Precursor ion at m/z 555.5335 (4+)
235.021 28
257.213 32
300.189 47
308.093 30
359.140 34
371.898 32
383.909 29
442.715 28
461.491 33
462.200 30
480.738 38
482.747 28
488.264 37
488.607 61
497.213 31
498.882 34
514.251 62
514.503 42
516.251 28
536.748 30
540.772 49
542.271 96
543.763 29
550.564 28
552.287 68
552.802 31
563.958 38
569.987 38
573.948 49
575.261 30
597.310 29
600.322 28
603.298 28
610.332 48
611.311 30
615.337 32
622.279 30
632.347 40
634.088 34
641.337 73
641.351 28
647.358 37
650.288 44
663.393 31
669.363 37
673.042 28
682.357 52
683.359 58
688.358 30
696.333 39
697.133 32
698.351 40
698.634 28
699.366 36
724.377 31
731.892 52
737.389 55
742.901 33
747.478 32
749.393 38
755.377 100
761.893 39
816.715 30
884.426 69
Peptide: AQRADVGGEAAGTAINHSHMLL (0.90)
Modifications: none
Calculated monoisotopic mass: 2218.0913 Da
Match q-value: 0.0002
Organism: Mus musculus
Measured neutral mass: 2218.105 Da
Peak identities:
- 442.715: b9 2+
- 482.747: y8 2+
- 542.271: b5
- 597.310: y11 2+
- 600.322: y5
- 641.337: b6
- 698.351: b7
- 737.389: y6
- 755.377: b8
- 884.426: b9

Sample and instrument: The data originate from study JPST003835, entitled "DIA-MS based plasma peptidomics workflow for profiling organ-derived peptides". The sample was sourced from Mus musculus. Recorded for this sample: material: cerebellum; extract: endogenous peptide extract. Prep note: protease digestion skipped. MS instrument: timsTOF HT.